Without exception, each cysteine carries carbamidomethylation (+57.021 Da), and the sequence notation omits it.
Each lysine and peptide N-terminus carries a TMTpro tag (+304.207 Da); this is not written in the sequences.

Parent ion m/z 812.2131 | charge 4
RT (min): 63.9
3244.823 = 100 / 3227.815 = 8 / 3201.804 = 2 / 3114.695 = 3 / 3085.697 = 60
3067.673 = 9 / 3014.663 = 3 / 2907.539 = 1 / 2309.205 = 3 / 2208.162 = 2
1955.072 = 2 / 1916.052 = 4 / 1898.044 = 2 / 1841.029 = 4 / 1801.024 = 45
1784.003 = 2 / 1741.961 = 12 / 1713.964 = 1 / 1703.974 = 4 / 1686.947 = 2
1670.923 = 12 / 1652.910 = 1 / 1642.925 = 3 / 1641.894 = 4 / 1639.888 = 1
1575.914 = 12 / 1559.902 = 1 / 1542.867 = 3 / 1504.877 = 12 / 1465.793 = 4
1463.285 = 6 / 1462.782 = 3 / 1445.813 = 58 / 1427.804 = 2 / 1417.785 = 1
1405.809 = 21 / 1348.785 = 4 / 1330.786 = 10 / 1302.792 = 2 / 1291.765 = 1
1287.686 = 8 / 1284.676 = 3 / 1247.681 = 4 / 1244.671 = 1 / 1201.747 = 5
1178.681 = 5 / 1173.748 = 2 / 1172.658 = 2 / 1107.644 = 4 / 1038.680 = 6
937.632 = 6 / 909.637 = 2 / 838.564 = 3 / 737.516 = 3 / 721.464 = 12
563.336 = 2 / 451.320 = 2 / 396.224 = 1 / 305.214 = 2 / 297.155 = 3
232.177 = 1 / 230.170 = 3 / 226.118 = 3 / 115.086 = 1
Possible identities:
- KTVTYEDPQAVGGLASALDNRK (99%)
PTMs: only the fixed ones
Calculated mass: 3244.8237 Da
Mass error: -0.1 ppm
Bonds covered: 17 of 21
Precursor neutral mass: 3244.823 Da
Peak assignments:
3244.823 = 100 ? / 3227.815 = 8 ? / 3201.804 = 2 ? / 3114.695 = 3 ? / 3085.697 = 60 ?
3067.673 = 9 ? / 3014.663 = 3 ? / 2907.539 = 1 ? / 2309.205 = 3 y(19) / 2208.162 = 2 y(18)
1955.072 = 2 b(13) / 1916.052 = 4 y(16) / 1898.044 = 2 b(12) / 1841.029 = 4 b(11) / 1801.024 = 45 y(15)
1784.003 = 2 y(15)-NH3 / 1741.961 = 12 b(10) / 1713.964 = 1 a(10) / 1703.974 = 4 y(14) / 1686.947 = 2 y(14)-NH3
1670.923 = 12 b(9) / 1652.910 = 1 b(9)-H2O / 1642.925 = 3 a(9) / 1641.894 = 4 ? / 1639.888 = 1 ?
1575.914 = 12 y(13) / 1559.902 = 1 ? / 1542.867 = 3 b(8) / 1504.877 = 12 y(12) / 1465.793 = 4 ?
1463.285 = 6 ? / 1462.782 = 3 ? / 1445.813 = 58 b(7) / 1427.804 = 2 b(7)-H2O / 1417.785 = 1 ?
1405.809 = 21 y(11) / 1348.785 = 4 y(10) / 1330.786 = 10 b(6) / 1302.792 = 2 a(6) / 1291.765 = 1 y(9)
1287.686 = 8 ? / 1284.676 = 3 ? / 1247.681 = 4 ? / 1244.671 = 1 ? / 1201.747 = 5 b(5)
1178.681 = 5 y(8) / 1173.748 = 2 a(5) / 1172.658 = 2 ? / 1107.644 = 4 y(7) / 1038.680 = 6 b(4)
937.632 = 6 b(3) / 909.637 = 2 a(3) / 838.564 = 3 b(2) / 737.516 = 3 b(1) / 721.464 = 12 y(3)
563.336 = 2 ? / 451.320 = 2 y(1) / 396.224 = 1 internal PQAV / 305.214 = 2 tag ion / 297.155 = 3 internal PQA
232.177 = 1 ? / 230.170 = 3 ? / 226.118 = 3 internal PQ / 115.086 = 1 ?

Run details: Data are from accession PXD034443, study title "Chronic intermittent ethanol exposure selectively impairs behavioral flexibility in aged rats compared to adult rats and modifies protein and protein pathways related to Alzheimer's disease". The sample comes from Rattus norvegicus. Sample conditions: material: hippocampus; time: aged (70 weeks old at start); tmt mix: ethanol gavage and water gavage rats; fraction: 8. Enzyme: trypsin. Acquisition instrument: Q Exactive HF.